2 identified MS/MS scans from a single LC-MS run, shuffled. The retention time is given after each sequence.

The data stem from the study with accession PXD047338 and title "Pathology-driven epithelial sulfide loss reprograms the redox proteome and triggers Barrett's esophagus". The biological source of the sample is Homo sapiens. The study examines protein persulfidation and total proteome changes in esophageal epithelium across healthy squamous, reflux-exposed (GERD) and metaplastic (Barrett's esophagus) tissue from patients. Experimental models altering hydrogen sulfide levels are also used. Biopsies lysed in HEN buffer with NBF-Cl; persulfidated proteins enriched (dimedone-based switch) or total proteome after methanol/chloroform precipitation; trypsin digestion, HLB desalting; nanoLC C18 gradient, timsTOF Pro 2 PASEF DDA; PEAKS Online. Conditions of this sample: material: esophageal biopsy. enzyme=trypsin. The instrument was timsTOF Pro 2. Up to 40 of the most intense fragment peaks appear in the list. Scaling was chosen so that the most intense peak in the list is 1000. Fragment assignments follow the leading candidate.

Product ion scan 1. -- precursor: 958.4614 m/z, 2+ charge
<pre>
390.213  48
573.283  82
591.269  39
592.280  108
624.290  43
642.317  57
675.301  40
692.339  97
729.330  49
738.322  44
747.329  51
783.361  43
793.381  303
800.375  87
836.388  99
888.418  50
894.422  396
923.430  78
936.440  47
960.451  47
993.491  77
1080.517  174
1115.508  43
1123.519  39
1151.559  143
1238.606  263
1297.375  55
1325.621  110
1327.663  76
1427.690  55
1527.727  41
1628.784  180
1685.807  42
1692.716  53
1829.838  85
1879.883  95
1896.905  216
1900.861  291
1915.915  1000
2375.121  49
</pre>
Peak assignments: 390.213 (y4) | 692.339 (y7 +TSN) | 793.381 (y8 +T) | 894.422 (y9 +T) | 993.491 (y10 +V) | 1080.517 (y11 +S) | 1151.559 (y12 +A) | 1238.606 (y13 +S) | 1527.727 (y16 +TTS) | 1628.784 (y17 +T) | 836.388 (b9) | 923.430 (b10 +S) | 1325.621 (b14) | 675.301 (y7-NH3) | 573.283 (b6-H2O) | 1915.915 (precursor)
Plausible peptides:
#1 TSVTTTSSASVTTTSNASGR | 99%
Eluted at 26.8 min

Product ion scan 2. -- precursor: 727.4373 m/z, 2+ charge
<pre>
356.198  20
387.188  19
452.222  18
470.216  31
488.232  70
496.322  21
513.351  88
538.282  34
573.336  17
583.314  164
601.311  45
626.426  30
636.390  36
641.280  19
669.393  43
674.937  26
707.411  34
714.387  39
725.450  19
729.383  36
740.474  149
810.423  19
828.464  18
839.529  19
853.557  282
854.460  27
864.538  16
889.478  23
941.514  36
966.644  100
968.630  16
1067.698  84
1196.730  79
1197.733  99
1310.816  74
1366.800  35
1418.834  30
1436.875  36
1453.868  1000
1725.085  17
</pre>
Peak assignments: 513.351 (y4) | 626.426 (y5 +I) | 740.474 (y6 +N) | 853.557 (y7 +L) | 966.644 (y8 +L) | 1067.698 (y9 +T) | 1196.730 (y10 +E) | 387.188 (b4) | 488.232 (b5 +T) | 601.311 (b6 +L) | 714.387 (b7 +L) | 941.514 (b9 +NI) | 496.322 (y4-NH3) | 470.216 (b5-H2O) | 583.314 (b6-H2O) | 810.423 (b8-H2O) | 1453.868 (precursor) | 1197.733 (y10 13C)
Plausible peptides:
#1 SGLETLLNIPIKR | 99%
Eluted at 97.4 min